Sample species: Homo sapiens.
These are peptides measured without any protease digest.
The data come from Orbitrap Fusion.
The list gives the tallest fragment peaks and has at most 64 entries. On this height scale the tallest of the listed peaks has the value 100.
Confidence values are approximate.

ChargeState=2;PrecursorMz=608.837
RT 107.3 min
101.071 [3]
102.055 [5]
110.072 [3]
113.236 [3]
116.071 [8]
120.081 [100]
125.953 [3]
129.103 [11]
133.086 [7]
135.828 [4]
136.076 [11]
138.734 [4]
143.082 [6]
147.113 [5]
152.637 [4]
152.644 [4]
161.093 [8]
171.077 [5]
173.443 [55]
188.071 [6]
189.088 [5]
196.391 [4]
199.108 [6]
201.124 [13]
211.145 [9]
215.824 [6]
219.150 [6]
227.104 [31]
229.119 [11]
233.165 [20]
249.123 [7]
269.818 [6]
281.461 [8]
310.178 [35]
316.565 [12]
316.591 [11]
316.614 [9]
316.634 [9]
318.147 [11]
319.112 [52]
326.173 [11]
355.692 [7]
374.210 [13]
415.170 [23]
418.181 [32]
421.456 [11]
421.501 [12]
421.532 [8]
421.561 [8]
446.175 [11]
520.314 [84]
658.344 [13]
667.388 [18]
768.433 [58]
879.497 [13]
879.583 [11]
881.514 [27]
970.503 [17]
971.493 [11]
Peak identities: 120.08 -> immonium F, 129.10 -> y1-H2O, 136.08 -> immonium Y, 147.11 -> y1, 161.09 -> a2, 171.08 -> b2-H2O, 189.09 -> b2, 211.15 -> int PI, 249.12 -> int TF, 310.18 -> y2, 318.15 -> b3-H2O, 374.21 -> int PIY, 520.31 -> y4, 667.39 -> y5, 768.43 -> y6, 881.51 -> y7
Proposed peptide: STFLTFPIYK 99%
Mods: none | Molecular formula: C61H89N11O15 | Theoretical neutral mass: 1215.6540 Da | Share of listed intensity explained: 45% | Measured neutral mass: 1215.659 Da | Stretches of unproven order: S1-T2, P7-I8